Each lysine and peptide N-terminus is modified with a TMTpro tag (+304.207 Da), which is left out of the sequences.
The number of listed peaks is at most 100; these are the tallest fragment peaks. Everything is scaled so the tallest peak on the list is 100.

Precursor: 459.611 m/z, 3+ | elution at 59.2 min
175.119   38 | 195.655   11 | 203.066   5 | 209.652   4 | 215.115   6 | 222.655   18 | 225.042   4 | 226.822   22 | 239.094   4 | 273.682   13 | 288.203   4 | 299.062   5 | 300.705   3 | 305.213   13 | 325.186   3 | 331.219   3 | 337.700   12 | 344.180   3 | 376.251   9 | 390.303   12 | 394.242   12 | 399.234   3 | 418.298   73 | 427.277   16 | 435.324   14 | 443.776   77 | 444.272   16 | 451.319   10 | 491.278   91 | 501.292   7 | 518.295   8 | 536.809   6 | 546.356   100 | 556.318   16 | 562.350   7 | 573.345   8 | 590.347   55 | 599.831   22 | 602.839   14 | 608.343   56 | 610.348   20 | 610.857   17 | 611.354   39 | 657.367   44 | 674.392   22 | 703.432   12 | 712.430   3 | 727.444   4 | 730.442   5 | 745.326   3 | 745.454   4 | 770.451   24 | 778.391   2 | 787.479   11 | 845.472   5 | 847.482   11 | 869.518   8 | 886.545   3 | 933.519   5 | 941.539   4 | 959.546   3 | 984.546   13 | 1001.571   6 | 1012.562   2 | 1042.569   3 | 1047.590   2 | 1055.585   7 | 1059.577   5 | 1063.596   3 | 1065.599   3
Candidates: {"ADVLTELRR": "very strong"}
Modifications: only the fixed ones | Formula: C53[13C]7H106N16[15N]2O18 | Theoretical neutral mass: 1375.8108 Da | Intensity explained: 49% | Cleavages seen: 8 of 8 | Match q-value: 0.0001
Ions assigned:
491.278 → b2
443.776 → y7(2+)
590.347 → b3
657.367 → y5-17
175.119 → y1
770.451 → y6-17
674.392 → y5
222.655 → y3(2+)
427.277 → y3-17
556.318 → y4-17
984.546 → y8-17
305.213 → whole tag
337.700 → y5(2+)
703.432 → b4
394.242 → y6(2+)
787.479 → y6
376.251 → b1
573.345 → y4
869.518 → y7-17
501.292 → y8(2+)
562.350 → a3
1001.571 → y8
933.519 → b6
886.545 → y7
331.219 → y2
344.180 → internal LTE
399.234 → internal ELR

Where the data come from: The protease used was trypsin. The instrument used was Orbitrap Fusion Lumos.